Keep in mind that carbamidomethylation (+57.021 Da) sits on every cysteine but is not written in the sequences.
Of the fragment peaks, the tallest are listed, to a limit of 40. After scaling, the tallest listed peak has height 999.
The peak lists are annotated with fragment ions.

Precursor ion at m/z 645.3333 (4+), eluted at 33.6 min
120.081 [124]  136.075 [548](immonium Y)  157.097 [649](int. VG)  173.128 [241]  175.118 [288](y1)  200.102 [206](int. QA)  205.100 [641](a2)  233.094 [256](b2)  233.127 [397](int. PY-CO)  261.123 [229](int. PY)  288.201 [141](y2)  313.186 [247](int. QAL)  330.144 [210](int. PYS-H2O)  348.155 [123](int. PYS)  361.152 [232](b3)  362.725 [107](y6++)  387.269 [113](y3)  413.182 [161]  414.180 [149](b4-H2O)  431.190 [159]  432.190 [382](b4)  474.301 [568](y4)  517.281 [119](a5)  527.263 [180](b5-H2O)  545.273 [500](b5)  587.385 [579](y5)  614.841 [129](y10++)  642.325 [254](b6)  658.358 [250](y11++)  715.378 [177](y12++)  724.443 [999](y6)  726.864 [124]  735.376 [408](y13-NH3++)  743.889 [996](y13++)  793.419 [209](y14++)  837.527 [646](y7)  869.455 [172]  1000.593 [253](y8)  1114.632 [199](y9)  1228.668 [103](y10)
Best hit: TMQALPYSTVGNSNNYLHLSVLR (prob. 99%)
Mods: none
Theoretical neutral mass: 2577.3010 Da
Precursor error: +1.2 ppm
Backbone bonds with an ion: 19 of 22
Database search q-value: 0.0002
Source protein: Complement C3 (C3, P01024)
Protein positions: 440-462

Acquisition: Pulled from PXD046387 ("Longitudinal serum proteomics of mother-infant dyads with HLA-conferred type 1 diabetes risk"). Material from Homo sapiens was analysed. Recorded for this sample: material: serum; clinical group: HLA-conferred type 1 diabetes risk; time: time of delivery. Digestion was done with trypsin. Note that the data were acquired on Q Exactive HF with HCD fragmentation.